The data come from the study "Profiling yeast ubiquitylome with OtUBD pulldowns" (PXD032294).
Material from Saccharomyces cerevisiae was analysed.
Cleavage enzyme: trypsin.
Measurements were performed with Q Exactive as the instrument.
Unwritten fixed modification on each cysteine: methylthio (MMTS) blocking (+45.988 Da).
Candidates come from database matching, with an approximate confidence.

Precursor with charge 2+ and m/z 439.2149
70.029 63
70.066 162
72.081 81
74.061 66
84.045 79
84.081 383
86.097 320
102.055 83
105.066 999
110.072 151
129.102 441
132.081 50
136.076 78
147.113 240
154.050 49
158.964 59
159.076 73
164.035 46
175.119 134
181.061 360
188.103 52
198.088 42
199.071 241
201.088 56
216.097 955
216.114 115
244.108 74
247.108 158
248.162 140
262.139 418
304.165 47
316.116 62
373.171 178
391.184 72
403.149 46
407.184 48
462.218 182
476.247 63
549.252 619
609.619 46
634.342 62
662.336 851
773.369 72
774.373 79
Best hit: SQLSAEDK
Match confidence: very high
Could also be: none
Mods: none | Formula: C35H60N10O16 | Theoretical neutral mass: 876.4189 Da | Precursor error: -4.1 ppm | Backbone bonds with an ion: 6 of 7 | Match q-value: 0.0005 | Source protein: Uncharacterized protein YLR179C (YLR179C, Q06252) | Protein positions: 65-72 | Protein's organism: Saccharomyces cerevisiae | Residues whose order the peaks leave open: S1-Q2
Peak assignments:
147.113  y1
262.139  y2
391.184  y3
462.218  y4
549.252  y5
662.336  y6
216.097  b2
129.102  y1-18
373.171  y3-18
773.369  y7-17
198.088  b2-18
199.071  b2-17
188.103  a2
159.076  SA internal
201.088  AE internal
316.116  AED internal
403.149  SAED internal
84.045  E-18 immonium
84.081  K-17 immonium
86.097  L/I immonium
102.055  E immonium